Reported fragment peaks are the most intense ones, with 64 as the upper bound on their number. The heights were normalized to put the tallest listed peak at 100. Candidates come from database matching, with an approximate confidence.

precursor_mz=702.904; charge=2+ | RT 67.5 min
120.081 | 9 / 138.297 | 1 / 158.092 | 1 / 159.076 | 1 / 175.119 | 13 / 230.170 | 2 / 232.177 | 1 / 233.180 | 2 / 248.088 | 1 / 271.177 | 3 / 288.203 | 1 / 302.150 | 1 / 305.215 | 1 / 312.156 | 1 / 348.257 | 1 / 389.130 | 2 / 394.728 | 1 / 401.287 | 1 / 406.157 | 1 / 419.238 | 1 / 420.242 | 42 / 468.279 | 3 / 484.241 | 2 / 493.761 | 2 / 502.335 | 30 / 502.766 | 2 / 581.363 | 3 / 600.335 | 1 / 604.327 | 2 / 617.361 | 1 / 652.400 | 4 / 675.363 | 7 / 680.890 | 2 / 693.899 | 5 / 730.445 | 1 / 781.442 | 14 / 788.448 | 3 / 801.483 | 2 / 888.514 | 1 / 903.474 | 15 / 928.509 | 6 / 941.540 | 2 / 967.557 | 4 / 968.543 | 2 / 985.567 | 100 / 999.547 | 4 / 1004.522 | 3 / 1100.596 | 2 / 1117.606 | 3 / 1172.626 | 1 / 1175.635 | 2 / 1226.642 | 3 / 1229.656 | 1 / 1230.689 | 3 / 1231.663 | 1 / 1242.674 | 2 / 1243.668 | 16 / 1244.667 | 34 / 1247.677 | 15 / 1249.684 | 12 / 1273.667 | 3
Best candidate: (tmtpro)-DPSAIDTLLR
Confidence: confident
Modifications: a TMTpro tag on the N-terminus
Monoisotopic mass: 1403.7945 Da
Cleavages seen: 9 of 9
Protein: Interferon-induced protein with tetratricopeptide repeats 2 (Ifit2, Q64112)
Precursor neutral mass: 1403.793 Da
Order not fixed by the main ion series: none
Peak labels: 175.119 [y1], 288.203 [y2], 401.287 [y3], 502.335 [y4], 617.361 [y5], 730.445 [y6], 801.483 [y7], 888.514 [y8], 985.567 [y9], 420.242 [b1], 604.327 [b3], 675.363 [b4], 788.448 [b5], 903.474 [b6], 1004.522 [b7], 1117.606 [b8], 1230.689 [b9], 158.092 [y1-NH3], 271.177 [y2-NH3], 600.335 [y5-NH3], 967.557 [y9-H2O], 968.543 [y9-NH3], 693.899 [prec-H2O^2], 159.076 [int SA], 484.241 [int PSAID], 305.215 [whole tag]

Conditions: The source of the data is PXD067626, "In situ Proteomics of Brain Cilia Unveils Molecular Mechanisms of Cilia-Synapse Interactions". organism=Mus musculus. Experimental condition: extract: streptavidin-enriched biotinylated proteins; fraction: fraction 5. Protease for the digest: trypsin. Fragmentation used: HCD.